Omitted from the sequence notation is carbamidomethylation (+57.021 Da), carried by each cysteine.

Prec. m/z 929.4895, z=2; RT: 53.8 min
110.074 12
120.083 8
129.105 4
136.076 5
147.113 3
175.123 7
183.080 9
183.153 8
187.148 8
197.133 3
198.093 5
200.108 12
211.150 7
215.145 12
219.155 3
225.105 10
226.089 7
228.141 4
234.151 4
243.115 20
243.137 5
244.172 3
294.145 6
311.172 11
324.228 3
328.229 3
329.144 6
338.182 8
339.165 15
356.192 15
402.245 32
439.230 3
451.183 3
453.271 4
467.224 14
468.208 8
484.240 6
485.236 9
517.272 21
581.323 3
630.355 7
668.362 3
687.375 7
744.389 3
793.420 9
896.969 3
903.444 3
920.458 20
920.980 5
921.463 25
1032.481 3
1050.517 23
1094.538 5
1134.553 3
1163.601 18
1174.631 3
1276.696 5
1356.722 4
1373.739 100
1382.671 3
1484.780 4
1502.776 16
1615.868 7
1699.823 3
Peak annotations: 402.245 is y3 +NLR | 517.272 is y4 +N(+0.98) | 630.355 is y5 +I | 793.420 is y6 +Y | 1050.517 is y8 +EQ | 1163.601 is y9 +L | 1276.696 is y10 +L | 1373.739 is y11 +P | 687.375 is y11++ | 1502.776 is y12 +E | 1615.868 is y13 +L | 356.192 is b3 +QNL | 485.236 is b4 +E | 1356.722 is y11-NH3 | 1484.780 is y12-H2O | 338.182 is b3-H2O | 339.165 is b3-NH3 | 467.224 is b4-H2O | 468.208 is b4-NH3 | 920.980 is p-NH3++ | 324.228 is int(PLL) | 453.271 is int(LEPL) | 744.389 is int(PLLEQY) | 136.076 is imm(Y)
Rank 1: QNLEPLLEQYIN(+0.98)NLR
Chance of being right: 98%
Lower-ranked matches: nothing close
PTMs: deamidation on N12 | Theoretical neutral mass: 1856.9632 Da | Intensity explained: 56% | Bonds covered: 10 of 14 | Species: Bos taurus | Precursor neutral mass: 1856.964 Da | Residues the ladder does not order: Q1-N2, E8-Q9, N13-R15

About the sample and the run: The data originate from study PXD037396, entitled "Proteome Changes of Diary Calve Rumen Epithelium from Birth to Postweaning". Species of origin: Bos taurus. Cleaved with trypsin. Which instrument and fragmentation? Q Exactive HF and HCD.